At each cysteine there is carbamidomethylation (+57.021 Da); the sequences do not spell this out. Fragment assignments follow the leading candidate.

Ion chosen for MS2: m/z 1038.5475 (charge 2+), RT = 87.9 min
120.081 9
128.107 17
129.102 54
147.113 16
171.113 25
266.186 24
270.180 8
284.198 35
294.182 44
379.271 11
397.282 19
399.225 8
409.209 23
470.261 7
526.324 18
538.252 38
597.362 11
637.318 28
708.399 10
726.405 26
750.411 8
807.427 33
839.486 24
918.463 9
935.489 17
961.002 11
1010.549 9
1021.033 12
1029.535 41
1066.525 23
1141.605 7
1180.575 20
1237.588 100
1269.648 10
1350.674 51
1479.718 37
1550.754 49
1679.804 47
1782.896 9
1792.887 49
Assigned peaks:
120.081: imm. F
128.107: a_1
129.102: y_1-H2O
147.113: y_1
171.113: internal LG
266.186: b_2-H2O
270.180: internal GLV
284.198: b_2
294.182: y_2
379.271: b_3-H2O
397.282: b_3
399.225: internal GLVE
409.209: y_3
526.324: b_4
538.252: y_4
597.362: b_5
637.318: y_5
708.399: b_6-H2O
726.405: b_6
750.411: y_6
807.427: y_7
839.486: b_7
918.463: y_8-NH3
935.489: y_8
1010.549: b_9
1029.535: parent-H2O 2+
1066.525: y_9
1141.605: b_10
1180.575: y_10
1237.588: y_11
1269.648: b_11
1350.674: y_12
1479.718: y_13
1550.754: y_14
1679.804: y_15
1782.896: b_16
1792.887: y_16
Sequence: [+42.0106]-LKLEAELGNMQGLVEDFK
Match confidence: very likely
Other contenders: none
Calculated mass: 2075.0609 Da | Mass error: +9.4 ppm | Matched intensity: 97% | Species: Homo sapiens | Neutral mass: 2075.080 Da | Order not shown by the fragments: L1-K2

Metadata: The sample material stems from Homo sapiens. Proteins were subjected to digestion with trypsin. Peptide fragmentation: HCD.